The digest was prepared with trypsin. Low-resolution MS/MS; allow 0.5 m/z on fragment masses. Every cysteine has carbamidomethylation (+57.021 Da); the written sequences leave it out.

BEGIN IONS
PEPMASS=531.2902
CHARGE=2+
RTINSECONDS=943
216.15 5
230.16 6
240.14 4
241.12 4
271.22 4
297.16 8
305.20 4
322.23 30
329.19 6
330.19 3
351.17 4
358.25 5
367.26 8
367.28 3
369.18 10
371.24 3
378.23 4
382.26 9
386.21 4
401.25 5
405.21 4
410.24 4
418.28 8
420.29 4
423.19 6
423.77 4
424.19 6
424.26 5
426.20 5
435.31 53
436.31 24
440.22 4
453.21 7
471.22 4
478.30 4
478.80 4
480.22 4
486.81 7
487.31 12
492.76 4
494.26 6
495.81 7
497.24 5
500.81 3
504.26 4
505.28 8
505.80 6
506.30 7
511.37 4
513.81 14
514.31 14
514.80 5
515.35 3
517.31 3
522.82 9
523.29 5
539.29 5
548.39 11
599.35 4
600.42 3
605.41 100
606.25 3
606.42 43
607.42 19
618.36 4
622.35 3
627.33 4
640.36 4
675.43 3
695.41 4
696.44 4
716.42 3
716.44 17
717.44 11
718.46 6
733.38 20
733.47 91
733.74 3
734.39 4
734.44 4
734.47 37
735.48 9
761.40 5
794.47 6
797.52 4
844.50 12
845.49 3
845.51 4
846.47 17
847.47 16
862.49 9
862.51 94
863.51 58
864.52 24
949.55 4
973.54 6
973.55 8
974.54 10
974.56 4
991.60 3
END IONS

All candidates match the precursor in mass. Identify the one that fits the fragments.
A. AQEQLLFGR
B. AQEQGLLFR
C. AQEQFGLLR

B, sequence AQEQGLLFR. Compare the matched b and y ions: 7 for A, 11 for B and 8 for C.

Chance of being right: 0.99
Fragment assignments:
y2-NH3 305.20
y2 322.23
b3 329.19
y6^2 367.26
y3-NH3 418.28
y3 435.31
b4-NH3 440.22
b5-NH3 497.24
b5 514.31
y4 548.39
y5 605.41
y5 iso1 606.25
b6 627.33
y6-NH3 716.44
y6 733.47
y7-H2O 844.50
y7 862.51
y7 iso1 863.51
y8-NH3 973.55